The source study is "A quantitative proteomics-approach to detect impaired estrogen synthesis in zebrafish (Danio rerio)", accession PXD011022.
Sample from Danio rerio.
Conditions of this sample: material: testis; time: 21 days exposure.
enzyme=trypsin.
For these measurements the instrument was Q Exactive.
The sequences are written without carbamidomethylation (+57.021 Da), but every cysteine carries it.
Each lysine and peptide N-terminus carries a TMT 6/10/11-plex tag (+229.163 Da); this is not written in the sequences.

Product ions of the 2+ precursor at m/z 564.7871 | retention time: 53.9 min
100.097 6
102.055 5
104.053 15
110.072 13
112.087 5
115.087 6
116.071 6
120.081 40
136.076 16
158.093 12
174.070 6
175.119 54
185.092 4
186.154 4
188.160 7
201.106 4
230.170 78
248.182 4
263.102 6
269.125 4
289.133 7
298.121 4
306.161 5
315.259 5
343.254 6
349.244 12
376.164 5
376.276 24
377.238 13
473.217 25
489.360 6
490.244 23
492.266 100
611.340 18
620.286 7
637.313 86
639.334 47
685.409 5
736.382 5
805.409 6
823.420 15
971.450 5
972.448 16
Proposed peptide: FDFPSMR 99%
Monoisotopic mass: 1127.5637 Da
Error: -3.5 ppm
Explained intensity: 79%
Backbone bonds with an ion: 6 of 6
Protein: Lactoylglutathione lyase (glo1, Q6P696)
Explained peaks:
100.097 6 ?
102.055 5 ?
104.053 15 immonium M
110.072 13 ?
112.087 5 immonium R-NH3
115.087 6 ?
116.071 6 ?
120.081 40 immonium F
136.076 16 ?
158.093 12 y1-NH3
174.070 6 ?
175.119 54 y1
185.092 4 PS internal
186.154 4 ?
188.160 7 ?
201.106 4 ?
230.170 78 tag ion
248.182 4 ?
263.102 6 DF internal
269.125 4 ?
289.133 7 y2-NH3
298.121 4 ?
306.161 5 y2
315.259 5 ?
343.254 6 ?
349.244 12 a1
376.164 5 y3-NH3
376.276 24 ?
377.238 13 b1
473.217 25 y4-NH3
489.360 6 ?
490.244 23 y4
492.266 100 b2
611.340 18 a3
620.286 7 y5-NH3
637.313 86 y5
639.334 47 b3
685.409 5 ?
736.382 5 b4
805.409 6 b5-H2O
823.420 15 b5
971.450 5 ?
972.448 16 ?